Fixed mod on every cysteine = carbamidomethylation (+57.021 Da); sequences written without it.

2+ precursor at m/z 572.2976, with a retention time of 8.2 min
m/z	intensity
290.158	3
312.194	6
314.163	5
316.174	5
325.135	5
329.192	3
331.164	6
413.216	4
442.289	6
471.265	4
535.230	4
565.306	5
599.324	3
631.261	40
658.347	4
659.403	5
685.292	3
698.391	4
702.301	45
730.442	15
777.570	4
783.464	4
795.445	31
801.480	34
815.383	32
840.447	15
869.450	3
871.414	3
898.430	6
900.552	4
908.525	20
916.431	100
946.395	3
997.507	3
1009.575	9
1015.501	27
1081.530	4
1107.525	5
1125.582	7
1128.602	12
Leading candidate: KVTIAPDDER
ID confidence: 0.99
Modifications: none; Molecular formula: C48H82N14O18; Precursor error: -10.9 ppm; Intensity explained: 54%; Backbone bonds with an ion: 6 of 9; Stretches of unproven order: P6-D8, E9-R10
Marked peaks: [(631.261, "y5"), (702.301, "y6"), (815.383, "y7"), (916.431, "y8"), (1015.501, "y9"), (840.447, "b8"), (898.430, "y8-H2O"), (312.194, "b3-NH3")]

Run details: The enzyme used for digestion was trypsin. Instrument used: timsTOF Pro.